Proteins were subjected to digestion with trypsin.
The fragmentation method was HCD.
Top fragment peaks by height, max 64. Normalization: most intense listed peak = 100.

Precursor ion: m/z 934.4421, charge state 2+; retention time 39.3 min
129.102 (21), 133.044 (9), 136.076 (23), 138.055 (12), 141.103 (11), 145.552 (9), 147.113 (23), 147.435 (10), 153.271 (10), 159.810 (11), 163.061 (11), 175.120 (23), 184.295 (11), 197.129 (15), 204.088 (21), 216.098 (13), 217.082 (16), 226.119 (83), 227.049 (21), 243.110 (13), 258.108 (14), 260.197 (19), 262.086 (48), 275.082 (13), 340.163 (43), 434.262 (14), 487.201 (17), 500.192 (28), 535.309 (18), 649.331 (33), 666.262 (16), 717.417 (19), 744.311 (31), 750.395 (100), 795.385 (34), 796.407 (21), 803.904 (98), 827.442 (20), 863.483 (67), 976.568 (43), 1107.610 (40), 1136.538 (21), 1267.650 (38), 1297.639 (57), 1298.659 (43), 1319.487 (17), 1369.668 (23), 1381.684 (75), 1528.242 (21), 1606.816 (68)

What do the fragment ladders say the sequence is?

With a charge of 2+, the precursor at m/z 934.4421 amounts to 1866.870 Da as a neutral molecule.

y series, C-terminal end first, starting from the mass of water plus a proton (19.018):
y1 147.113: +128.095 = K
y2 260.197: +113.084 = L/I
y4 434.262: +174.065 = perhaps S + S
y5 535.309: +101.047 = T
y7 750.395: +215.086 = a gap (could be N + T, or Q + S, in either order)
y8 863.483: +113.088 = L/I
y9 976.568: +113.085 = L/I
y10 1107.610: +131.042 = M
y11 1267.650: +160.040 = C(+57.02)
y12 1381.684: +114.034 = N
Last y -> MH+ (whole peptide): 486.19 = a gap, not read here

b fragments, read from the N-terminus, starting with one proton (1.007):
b2 262.086: +261.079 = a gap (could be C(+57.02) + T, or M(+15.99) + N, in either order)
b4 487.201: +225.115 = a gap (could be P + Q, in either order)

Reading, N- to C-terminus: [261.079][225.115]NC[Carbamidomethyl]MLL[215.086]T[174.065]LK (unresolved stretches are given as masses). L = Leu or Ile.

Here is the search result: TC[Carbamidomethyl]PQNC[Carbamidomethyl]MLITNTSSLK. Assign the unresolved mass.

Gap 261.079 -> TC[Carbamidomethyl] (261.078)
Gap 225.115 -> PQ (225.111)
Gap 215.086 -> TN (215.091)
Gap 174.065 -> SS (174.064)
Peptide mass: 1866.864 Da (calculated).

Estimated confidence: 0.99
Fragment ions: 147.11 (y1 +K) | 260.20 (y2 +L) | 434.26 (y4 +SS) | 535.31 (y5 +T) | 750.40 (y7 +TN) | 863.48 (y8 +I) | 976.57 (y9 +L) | 1107.61 (y10 +M) | 1267.65 (y11 +C[Carbamidomethyl]) | 1381.68 (y12 +N) | 1606.82 (y14 +PQ) | 803.90 (y14 2+) | 262.09 (b2 +TC[Carbamidomethyl]) | 487.20 (b4 +PQ) | 129.10 (y1-H2O) | 795.39 (y14-NH3 2+) | 216.10 (int(TN)) | 226.12 (int(PQ)) | 243.11 (int(QN)) | 275.08 (int(NC[Carbamidomethyl])) | 340.16 (int(PQN)) | 500.19 (int(C[Carbamidomethyl]PQN)) | 133.04 (imm C(cam))